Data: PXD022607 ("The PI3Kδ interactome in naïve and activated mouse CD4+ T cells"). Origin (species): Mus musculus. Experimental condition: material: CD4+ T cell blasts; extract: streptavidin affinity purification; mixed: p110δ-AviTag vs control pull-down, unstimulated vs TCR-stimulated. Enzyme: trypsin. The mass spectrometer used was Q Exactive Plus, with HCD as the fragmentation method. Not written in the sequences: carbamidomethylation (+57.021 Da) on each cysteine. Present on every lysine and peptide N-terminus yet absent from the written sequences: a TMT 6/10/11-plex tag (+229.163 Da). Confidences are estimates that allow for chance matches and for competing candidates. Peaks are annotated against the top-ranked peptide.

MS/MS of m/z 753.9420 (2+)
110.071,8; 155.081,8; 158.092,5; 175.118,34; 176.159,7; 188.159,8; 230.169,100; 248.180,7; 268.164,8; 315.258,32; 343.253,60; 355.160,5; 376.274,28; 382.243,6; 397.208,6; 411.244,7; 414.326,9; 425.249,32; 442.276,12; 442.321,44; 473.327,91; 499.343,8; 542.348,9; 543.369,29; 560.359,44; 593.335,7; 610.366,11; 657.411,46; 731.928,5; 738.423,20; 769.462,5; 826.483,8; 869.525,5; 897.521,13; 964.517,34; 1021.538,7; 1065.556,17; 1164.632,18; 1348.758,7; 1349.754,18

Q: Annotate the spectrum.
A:
175.118: y1
442.276: y4
610.366: y6
738.423: y8
964.517: y10
1065.556: y11
1164.632: y12
343.253: b1
442.321: b2
543.369: b3
769.462: b5
826.483: b6
897.521: b7
158.092: y1-NH3
425.249: y4-NH3
593.335: y6-NH3
315.258: a1
414.326: a2
869.525: a7
155.081: internal-PG
268.164: internal-PGL
355.160: internal-PEGA
230.169: tag ion

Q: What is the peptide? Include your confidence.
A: LVTPEGAPAPGLR (0.99)

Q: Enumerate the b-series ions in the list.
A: b1, b2, b3, b5, b6 and b7.

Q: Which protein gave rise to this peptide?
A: Mitogen-activated protein kinase kinase kinase kinase 1 (Map4k1, P70218), residues 737 to 749.

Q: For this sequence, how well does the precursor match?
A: The theoretical m/z is 753.9457, which gives an error of -4.9 ppm.